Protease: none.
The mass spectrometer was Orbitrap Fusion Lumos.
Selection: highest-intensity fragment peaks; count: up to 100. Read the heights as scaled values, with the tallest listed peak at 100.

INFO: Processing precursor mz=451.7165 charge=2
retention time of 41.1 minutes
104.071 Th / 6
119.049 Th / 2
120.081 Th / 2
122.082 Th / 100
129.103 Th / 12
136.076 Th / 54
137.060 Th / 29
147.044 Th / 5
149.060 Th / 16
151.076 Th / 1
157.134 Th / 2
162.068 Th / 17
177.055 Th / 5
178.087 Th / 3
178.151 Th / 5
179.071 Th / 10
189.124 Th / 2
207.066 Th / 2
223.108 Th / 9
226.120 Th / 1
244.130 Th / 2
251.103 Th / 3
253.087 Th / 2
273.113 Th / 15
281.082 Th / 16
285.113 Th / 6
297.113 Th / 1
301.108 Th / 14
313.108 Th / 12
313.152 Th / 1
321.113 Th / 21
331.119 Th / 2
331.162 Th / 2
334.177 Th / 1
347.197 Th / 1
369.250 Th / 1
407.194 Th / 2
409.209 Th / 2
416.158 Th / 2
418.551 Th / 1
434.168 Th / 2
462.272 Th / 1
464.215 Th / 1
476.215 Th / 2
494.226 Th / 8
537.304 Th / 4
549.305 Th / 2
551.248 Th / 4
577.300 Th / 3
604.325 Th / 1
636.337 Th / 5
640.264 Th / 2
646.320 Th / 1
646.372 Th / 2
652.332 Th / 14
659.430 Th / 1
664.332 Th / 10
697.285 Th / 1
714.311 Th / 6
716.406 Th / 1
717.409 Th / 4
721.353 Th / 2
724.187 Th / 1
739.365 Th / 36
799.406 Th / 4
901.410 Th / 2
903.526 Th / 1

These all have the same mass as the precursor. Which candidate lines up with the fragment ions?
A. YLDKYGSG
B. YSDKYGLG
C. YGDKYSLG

B: YSDKYGLG.

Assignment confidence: near certain
Explained peaks: 136.076 (immonium Y) | 739.365 (y7) | 652.332 (y6) | 223.108 (a2) | 494.226 (b4) | 714.311 (b6) | 537.304 (y5) | 251.103 (b2) | 331.162 (internal-SDK) | 476.215 (b4-H2O) | 189.124 (y2) | 407.194 (internal-DKY) | 409.209 (y4) | 721.353 (y7-H2O) | 640.264 (b5-NH3) | 313.152 (internal-SDK-H2O) | 334.177 (internal-YGL) | 462.272 (internal-KYGL) | 697.285 (b6-NH3) | 464.215 (internal-DKYG)